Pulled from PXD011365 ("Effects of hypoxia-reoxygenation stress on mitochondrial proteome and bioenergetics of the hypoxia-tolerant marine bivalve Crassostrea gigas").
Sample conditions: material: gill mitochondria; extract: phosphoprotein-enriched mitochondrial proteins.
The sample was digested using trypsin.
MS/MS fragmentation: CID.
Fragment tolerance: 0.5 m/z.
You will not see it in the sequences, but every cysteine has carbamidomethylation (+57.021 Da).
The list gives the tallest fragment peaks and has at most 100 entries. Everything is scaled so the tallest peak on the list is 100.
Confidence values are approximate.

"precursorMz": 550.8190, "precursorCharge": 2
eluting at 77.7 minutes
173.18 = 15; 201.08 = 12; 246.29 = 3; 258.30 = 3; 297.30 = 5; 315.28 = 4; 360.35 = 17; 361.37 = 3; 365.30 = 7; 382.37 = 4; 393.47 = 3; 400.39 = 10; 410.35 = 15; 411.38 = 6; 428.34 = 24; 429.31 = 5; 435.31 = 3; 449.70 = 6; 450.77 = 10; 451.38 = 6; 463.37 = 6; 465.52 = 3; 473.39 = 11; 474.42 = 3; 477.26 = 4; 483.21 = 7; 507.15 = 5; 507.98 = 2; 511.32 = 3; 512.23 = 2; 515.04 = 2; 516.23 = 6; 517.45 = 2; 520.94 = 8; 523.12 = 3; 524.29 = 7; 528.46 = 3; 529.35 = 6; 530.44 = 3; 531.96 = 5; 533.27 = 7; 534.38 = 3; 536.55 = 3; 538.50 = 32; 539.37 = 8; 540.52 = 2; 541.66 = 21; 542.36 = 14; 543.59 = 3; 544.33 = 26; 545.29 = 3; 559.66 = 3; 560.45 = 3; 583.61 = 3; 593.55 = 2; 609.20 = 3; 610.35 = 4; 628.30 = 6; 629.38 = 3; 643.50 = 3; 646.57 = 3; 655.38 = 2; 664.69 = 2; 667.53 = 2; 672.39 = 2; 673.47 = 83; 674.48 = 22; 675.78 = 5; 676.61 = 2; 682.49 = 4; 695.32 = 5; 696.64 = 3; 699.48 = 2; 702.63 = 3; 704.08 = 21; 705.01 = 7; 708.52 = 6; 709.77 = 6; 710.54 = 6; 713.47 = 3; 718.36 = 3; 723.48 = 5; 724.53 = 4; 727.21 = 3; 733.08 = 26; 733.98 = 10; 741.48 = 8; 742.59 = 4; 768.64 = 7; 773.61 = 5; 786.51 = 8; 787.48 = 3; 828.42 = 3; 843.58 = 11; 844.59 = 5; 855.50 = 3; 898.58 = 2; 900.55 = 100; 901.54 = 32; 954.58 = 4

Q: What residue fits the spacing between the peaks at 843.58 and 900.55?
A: The difference is 56.97, which corresponds to glycine (G), residue mass 57.02.

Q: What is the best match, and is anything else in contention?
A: SLGGIEALNVK (0.99)

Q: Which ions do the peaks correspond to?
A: 173.18 -> a2, 201.08 -> b2, 246.29 -> y2, 258.30 -> b3, 297.30 -> b4-H2O, 315.28 -> b4, 360.35 -> y3, 361.37 -> y3 isotope, 410.35 -> b5-H2O, 428.34 -> b5, 429.31 -> b5 isotope, 450.77 -> y9^2+, 473.39 -> y4, 474.42 -> y4 isotope, 544.33 -> y5, 545.29 -> y5 isotope, 610.35 -> b7-H2O, 628.30 -> b7, 629.38 -> b7 isotope, 673.47 -> y6, 674.48 -> y6 isotope, 723.48 -> b8-H2O, 741.48 -> b8, 742.59 -> b8 isotope, 786.51 -> y7, 787.48 -> y7 isotope, 843.58 -> y8, 844.59 -> y8 isotope, 855.50 -> b9, 900.55 -> y9, 901.54 -> y9 isotope, 954.58 -> b10

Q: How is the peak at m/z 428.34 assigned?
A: The peak at m/z 428.34 comes from b5, that is, the first 5 residues (SLGGI), charge 1+.

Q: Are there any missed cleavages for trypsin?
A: None were missed.

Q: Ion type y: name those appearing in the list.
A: y2, y3, y4, y5, y6, y7, y8 and y9.